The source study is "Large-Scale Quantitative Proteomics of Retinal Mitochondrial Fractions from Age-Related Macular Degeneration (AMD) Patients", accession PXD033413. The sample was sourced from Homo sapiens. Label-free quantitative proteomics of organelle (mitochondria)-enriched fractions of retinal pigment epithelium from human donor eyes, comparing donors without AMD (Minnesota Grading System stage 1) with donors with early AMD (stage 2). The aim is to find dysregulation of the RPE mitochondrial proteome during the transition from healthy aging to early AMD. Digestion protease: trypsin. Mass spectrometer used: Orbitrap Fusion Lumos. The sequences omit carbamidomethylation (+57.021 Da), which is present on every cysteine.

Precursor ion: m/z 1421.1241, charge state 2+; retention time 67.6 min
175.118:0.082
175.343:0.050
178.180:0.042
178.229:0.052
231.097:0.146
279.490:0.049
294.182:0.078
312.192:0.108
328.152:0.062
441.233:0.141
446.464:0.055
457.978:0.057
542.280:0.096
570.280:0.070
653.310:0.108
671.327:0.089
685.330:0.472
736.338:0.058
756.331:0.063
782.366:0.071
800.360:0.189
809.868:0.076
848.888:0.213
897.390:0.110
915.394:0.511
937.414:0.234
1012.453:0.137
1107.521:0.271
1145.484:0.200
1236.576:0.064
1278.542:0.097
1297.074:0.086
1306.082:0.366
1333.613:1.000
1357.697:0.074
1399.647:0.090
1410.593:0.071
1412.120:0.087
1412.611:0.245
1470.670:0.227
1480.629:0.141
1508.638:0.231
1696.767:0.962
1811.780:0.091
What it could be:
1. TEPLTEETEDPEHPEGIHDSFFER - almost certain
Chemical formula: C123H177N31O47
Theoretical neutral mass: 2840.2413 Da
Intensity explained: 78%
Bonds covered: 14 of 23
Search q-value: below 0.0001
Protein: Retinal-specific phospholipid-transporting ATPase ABCA4 (ABCA4, P78363)
Protein positions: 897-920
Species: Homo sapiens
Observed mass: 2840.234 Da
Order not fixed by the main ion series: T1-E2, T8-E9, P11-E12, P14-E15, G16-I17, H18-D19, S20-E23
Assignments: 175.118 -> y1, 231.097 -> b2, 294.182 -> int PLT-H2O, 312.192 -> int PLT, 328.152 -> b3, 441.233 -> b4, 542.280 -> b5, 653.310 -> b6-H2O, 671.327 -> b6, 685.330 -> y5, 800.360 -> b7, 848.888 -> y14²⁺, 897.390 -> y15-H2O²⁺, 937.414 -> y7, 1012.453 -> b9-H2O, 1107.521 -> y9, 1145.484 -> b10, 1297.074 -> y22-H2O²⁺, 1306.082 -> y22²⁺, 1333.613 -> y11, 1412.120 -> prec-H2O²⁺, 1412.611 -> prec-NH3²⁺, 1470.670 -> y12, 1508.638 -> b13, 1696.767 -> y14, 1811.780 -> y15